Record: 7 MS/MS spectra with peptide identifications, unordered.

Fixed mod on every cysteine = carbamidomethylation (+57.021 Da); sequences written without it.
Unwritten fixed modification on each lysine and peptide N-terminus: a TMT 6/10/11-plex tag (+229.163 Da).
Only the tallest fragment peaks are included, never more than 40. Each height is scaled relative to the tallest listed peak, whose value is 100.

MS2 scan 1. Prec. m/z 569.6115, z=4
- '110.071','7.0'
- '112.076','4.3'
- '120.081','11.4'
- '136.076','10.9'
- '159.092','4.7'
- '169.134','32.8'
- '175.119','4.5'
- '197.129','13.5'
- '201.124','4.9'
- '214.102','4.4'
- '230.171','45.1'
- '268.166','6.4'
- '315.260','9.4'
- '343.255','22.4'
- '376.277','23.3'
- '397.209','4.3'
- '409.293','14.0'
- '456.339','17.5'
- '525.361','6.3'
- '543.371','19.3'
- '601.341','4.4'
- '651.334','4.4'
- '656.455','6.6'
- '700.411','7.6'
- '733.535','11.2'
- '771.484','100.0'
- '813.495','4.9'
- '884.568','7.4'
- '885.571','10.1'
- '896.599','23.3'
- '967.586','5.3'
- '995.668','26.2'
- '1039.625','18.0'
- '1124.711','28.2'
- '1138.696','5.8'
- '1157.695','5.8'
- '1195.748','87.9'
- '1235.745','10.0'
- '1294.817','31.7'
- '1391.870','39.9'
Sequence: IISLDLPVAEVYKK [almost certain, 99%]
Calculated mass: 2274.4171 Da | Mass error: -0.1 ppm | Explained intensity: 82% | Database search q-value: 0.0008 | Source protein: E3 ubiquitin-protein ligase UBR4 (UBR4, Q5T4S7) | Residues: 4414-4427 | Organism: Homo sapiens | Order not fixed by the main ion series: none
Explained peaks:
y1	376.28
y2	733.54
y3	896.60
y4	995.67
y5	1124.71
y6	1195.75
y7	1294.82
y8	1391.87
b1	343.26
b2	456.34
b3	543.37
b4	656.46
b5	771.48
b6	884.57
b3-H2O	525.36
a1	315.26
internal PV-CO	169.13
internal PV	197.13
internal IS	201.12
internal PVA	268.17
internal PVAE	397.21
immonium Y	136.08
tag ion	230.17

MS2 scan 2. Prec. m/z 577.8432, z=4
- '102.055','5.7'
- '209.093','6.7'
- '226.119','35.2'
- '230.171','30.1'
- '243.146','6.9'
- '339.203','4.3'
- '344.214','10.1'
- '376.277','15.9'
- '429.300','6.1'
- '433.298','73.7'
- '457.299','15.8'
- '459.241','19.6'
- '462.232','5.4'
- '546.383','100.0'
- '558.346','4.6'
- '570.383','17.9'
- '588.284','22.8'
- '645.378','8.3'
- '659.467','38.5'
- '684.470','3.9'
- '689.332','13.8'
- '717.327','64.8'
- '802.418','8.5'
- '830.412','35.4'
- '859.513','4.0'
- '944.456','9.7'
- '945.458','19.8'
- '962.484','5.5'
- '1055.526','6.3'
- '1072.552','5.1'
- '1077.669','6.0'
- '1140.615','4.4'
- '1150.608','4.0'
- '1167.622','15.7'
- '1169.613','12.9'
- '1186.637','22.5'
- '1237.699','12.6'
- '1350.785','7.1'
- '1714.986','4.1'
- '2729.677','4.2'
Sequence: ITNSLTVLCSEKQK [highly likely, 90%]
Calculated mass: 2307.3441 Da | Mass error: -0.2 ppm | Explained intensity: 14% | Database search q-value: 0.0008 | Source protein: Eukaryotic translation initiation factor 3 subunit J (EIF3J, O75822) | Residues: 199-212 | Organism: Homo sapiens | Order not fixed by the main ion series: I1-N3, L5-T6, S10-Q13
Explained peaks:
y1	376.28
y5	1077.67
y6	1237.70
y7	1350.79
b3	558.35
b4	645.38
b6	859.51
immonium E	102.06
tag ion	230.17

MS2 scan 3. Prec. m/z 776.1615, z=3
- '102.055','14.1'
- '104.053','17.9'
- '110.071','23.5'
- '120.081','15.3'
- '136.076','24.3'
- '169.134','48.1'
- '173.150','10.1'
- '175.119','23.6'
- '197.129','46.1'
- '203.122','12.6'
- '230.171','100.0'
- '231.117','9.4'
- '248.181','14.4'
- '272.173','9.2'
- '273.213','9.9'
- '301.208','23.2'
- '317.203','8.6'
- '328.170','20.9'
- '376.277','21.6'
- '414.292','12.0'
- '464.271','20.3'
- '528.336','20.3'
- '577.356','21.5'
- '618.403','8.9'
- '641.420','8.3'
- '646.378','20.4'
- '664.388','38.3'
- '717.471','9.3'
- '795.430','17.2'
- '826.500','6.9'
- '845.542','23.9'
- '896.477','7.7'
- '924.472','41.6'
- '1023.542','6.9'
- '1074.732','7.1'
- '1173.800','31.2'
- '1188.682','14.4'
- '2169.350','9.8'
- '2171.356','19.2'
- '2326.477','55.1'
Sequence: AINIGQLVDVKVLEK [almost certain, 99%]
Calculated mass: 2325.4604 Da | Mass error: +1.0 ppm | Explained intensity: 38% | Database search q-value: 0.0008 | Source protein: Protein RRP5 homolog (PDCD11, Q14690) | Residues: 632-646 | Organism: Homo sapiens | Order not fixed by the main ion series: G5-Q6, L7-D9, L13-E14
Explained peaks:
y1	376.28
y3	618.40
y4	717.47
y5	1074.73
y6	1173.80
b1	301.21
b2	414.29
b3	528.34
b4	641.42
b6	826.50
a1	273.21
p	2326.48
immonium E	102.06
tag ion	230.17

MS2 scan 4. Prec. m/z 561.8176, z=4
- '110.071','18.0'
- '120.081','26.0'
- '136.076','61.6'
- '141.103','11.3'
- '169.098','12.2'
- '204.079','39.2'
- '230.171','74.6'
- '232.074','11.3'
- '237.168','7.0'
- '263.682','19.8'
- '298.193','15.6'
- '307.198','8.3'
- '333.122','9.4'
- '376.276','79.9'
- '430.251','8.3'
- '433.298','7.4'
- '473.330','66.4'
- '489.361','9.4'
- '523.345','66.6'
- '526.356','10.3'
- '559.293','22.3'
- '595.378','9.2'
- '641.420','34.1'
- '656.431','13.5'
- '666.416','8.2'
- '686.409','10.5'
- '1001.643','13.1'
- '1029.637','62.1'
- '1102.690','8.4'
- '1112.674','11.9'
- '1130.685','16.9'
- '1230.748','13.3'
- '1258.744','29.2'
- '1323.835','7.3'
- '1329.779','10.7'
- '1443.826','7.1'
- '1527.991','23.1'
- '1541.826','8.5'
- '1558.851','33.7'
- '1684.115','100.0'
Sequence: AEELKTQANDYFK [almost certain, 99%]
Calculated mass: 2243.2406 Da | Mass error: +0.3 ppm | Explained intensity: 56% | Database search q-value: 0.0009 | Source protein: Serine/threonine-protein phosphatase 5 (PPP5C, P53041) | Residues: 28-40 | Organism: Homo sapiens | Order not fixed by the main ion series: A1-E2, L4-K5
Explained peaks:
y1	376.28
y2	523.35
y3	686.41
b2	430.25
b3	559.29
b5	1029.64
b6	1130.69
b7	1258.74
b8	1329.78
b9	1443.83
b10	1558.85
b6-H2O	1112.67
b10-NH3	1541.83
a5	1001.64
a6	1102.69
a7	1230.75
immonium F	120.08
immonium Y	136.08
tag ion	230.17

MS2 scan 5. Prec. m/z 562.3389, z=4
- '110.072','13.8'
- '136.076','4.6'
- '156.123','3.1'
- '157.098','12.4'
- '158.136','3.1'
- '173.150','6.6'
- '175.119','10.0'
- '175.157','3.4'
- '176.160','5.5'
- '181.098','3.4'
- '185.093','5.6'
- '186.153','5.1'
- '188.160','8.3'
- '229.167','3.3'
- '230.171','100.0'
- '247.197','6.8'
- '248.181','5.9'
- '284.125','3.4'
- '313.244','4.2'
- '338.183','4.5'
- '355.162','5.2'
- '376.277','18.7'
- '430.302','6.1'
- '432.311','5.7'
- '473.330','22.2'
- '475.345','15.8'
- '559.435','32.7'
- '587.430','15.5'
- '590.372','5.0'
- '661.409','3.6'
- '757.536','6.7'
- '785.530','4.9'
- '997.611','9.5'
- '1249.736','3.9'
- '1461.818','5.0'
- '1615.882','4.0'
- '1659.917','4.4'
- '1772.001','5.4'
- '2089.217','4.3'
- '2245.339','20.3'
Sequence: KPTPDKCAADVK [almost certain, 99%]
Calculated mass: 2245.3276 Da | Mass error: -0.5 ppm | Explained intensity: 56% | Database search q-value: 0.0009 | Source protein: Pyridoxal phosphate homeostasis protein (PLPBP, O94903) | Residues: 255-266 | Organism: Homo sapiens | Order not fixed by the main ion series: P2-T3, P4-D5, K6-A8
Explained peaks:
y1	376.28
y2	475.35
y3	590.37
y4	661.41
y7	1249.74
y9	1461.82
y11	1659.92
b1	587.43
b3	785.53
b5	997.61
b10	1772.00
a1	559.44
a3	757.54
tag ion	230.17

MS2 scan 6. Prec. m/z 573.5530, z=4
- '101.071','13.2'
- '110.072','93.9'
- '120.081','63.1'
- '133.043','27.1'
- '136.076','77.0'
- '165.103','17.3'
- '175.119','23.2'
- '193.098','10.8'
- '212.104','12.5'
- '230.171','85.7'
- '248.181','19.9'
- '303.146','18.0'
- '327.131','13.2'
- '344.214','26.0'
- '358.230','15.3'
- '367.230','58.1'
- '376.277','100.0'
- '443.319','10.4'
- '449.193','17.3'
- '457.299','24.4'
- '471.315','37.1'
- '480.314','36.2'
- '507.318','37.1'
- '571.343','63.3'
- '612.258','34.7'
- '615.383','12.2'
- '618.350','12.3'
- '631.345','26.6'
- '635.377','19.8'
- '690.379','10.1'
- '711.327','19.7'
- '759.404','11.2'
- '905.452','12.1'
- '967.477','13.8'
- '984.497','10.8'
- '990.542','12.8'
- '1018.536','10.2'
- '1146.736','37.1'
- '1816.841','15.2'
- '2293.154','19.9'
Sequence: NLNPNDSIVVNSCQMK [highly likely, 90%]
Calculated mass: 2290.1815 Da | Mass error: +0.6 ppm | Explained intensity: 38% | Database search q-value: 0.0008 | Source protein: General transcription factor 3C polypeptide 1 (GTF3C1, Q12789) | Residues: 1661-1676 | Organism: Homo sapiens | Order not fixed by the main ion series: P4-S7, I8-C13
Explained peaks:
y1	376.28
y2	507.32
y3	635.38
b1	344.21
b2	457.30
b3	571.34
b7	984.50
y3-NH3	618.35
b7-NH3	967.48
internal PND	327.13
immonium Q	101.07
immonium C(cam)	133.04
tag ion	230.17

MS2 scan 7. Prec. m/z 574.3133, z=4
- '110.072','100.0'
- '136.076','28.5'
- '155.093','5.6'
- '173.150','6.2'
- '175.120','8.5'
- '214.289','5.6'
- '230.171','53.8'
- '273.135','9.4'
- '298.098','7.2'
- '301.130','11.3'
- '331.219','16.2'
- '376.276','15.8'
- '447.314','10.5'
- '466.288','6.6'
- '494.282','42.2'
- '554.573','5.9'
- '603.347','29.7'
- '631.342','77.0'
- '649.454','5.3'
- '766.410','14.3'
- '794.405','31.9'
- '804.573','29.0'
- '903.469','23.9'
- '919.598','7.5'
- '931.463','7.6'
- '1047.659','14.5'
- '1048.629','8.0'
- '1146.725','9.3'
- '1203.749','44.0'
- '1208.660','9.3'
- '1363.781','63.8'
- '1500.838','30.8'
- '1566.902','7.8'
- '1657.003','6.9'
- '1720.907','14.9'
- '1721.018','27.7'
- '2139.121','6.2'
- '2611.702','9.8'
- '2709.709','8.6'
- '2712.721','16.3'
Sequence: TYHYHCGVQDKAK [almost certain, 99%]
Calculated mass: 2293.2246 Da | Mass error: -0.2 ppm | Explained intensity: 82% | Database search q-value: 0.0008 | Source protein: PHD finger protein 6 (PHF6, Q8IWS0) | Residues: 300-312 | Organism: Homo sapiens | Order not fixed by the main ion series: none
Explained peaks:
y1	376.28
y2	447.31
y3	804.57
y4	919.60
y5	1047.66
y6	1146.73
y7	1203.75
y8	1363.78
y9	1500.84
b1	331.22
b2	494.28
b3	631.34
b4	794.41
b5	931.46
a2	466.29
a3	603.35
a4	766.41
a5	903.47
internal YH-CO	273.14
internal HC	298.10
internal YH	301.13
immonium H	110.07
immonium Y	136.08
tag ion	230.17

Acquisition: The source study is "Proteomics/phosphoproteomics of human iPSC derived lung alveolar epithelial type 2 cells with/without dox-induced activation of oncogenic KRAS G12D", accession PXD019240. The sample analysed here came from Homo sapiens. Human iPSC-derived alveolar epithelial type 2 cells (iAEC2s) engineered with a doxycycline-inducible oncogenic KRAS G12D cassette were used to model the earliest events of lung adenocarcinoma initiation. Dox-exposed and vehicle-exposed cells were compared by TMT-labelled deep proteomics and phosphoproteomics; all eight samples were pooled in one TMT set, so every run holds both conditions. Enzymatic digestion was performed using trypsin. MS/MS acquired on Q Exactive HF-X. Charge deconvolution was applied to those fragments whose charge was readable.